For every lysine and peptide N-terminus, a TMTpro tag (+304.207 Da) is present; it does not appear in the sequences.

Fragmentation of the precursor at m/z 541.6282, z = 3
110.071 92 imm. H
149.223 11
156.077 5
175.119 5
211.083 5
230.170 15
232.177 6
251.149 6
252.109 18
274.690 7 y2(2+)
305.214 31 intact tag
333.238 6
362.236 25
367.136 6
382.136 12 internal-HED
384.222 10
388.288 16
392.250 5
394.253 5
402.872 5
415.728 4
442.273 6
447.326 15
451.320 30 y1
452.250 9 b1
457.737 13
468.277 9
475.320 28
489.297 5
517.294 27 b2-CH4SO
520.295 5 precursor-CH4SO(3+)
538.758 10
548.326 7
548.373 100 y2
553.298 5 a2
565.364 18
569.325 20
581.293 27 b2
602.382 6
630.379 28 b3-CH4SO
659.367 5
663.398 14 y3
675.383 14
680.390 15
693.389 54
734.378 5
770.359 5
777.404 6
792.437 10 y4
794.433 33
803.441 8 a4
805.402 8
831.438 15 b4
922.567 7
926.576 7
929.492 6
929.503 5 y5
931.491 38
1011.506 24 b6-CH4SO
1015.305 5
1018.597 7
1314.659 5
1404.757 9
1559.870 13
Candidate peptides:
1) M[Oxidation]EIHEDPK	near certain, 99%
Modifications: oxidation on M1 | Chemical formula: C58[13C]14H117N13[15N]4O22S | Mass error: -0.2 ppm | Share of listed intensity explained: 46% | Backbone bonds with an ion: 7 of 7 | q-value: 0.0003 | Protein's organism: Mus musculus

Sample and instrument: The sample was sourced from Mus musculus. Digested with trypsin. The instrument used was Orbitrap Fusion Lumos.